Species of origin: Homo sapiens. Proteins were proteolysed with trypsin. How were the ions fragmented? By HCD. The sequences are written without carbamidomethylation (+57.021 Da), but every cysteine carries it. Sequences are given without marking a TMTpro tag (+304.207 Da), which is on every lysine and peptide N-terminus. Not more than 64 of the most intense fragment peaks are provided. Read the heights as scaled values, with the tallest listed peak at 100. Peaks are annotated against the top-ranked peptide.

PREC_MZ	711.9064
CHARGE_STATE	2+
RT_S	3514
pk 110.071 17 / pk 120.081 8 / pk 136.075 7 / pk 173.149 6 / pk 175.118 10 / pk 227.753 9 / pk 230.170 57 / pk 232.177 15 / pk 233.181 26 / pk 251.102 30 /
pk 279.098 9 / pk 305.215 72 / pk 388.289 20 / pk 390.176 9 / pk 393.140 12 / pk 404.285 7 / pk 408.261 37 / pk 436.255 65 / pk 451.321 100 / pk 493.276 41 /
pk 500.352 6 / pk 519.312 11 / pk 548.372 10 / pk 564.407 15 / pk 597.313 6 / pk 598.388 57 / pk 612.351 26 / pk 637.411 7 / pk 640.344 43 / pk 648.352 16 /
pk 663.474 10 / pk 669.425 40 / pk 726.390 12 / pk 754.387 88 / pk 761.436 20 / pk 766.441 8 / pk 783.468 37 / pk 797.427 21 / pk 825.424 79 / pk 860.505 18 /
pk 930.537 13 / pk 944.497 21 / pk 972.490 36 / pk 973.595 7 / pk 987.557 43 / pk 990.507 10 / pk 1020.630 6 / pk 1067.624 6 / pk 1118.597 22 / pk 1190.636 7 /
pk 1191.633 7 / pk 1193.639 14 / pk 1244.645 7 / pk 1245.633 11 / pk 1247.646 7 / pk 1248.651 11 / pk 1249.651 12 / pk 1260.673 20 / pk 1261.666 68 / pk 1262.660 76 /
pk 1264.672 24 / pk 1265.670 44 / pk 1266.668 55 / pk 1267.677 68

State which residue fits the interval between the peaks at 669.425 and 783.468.
The gap amounts to 114.043; the matching residue is asparagine (N) at residue mass 114.043.

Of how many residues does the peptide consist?
The peptide has 7 residues.

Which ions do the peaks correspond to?
451.321 y1 +K
598.388 y2 +F
669.425 y3 +A
783.468 y4 +N
930.537 y5 +F
987.557 y6 +G
436.255 b1 +M
493.276 b2 +G
640.344 b3 +F
754.387 b4 +N
825.424 b5 +A
972.490 b6 +F
766.441 y4-NH3
408.261 a1
612.351 a3
726.390 a4
797.427 a5
944.497 a6
390.176 internal-GFNA
120.081 imm F
305.215 intact tag

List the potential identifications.
* MGFNAFK (0.99)

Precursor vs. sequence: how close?
Expected m/z 711.9066; deviation -0.3 ppm.

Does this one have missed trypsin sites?
None.

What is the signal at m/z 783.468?
The ion y4 accounts for m/z 783.468: the last 4 residues (NAFK), charge 1+.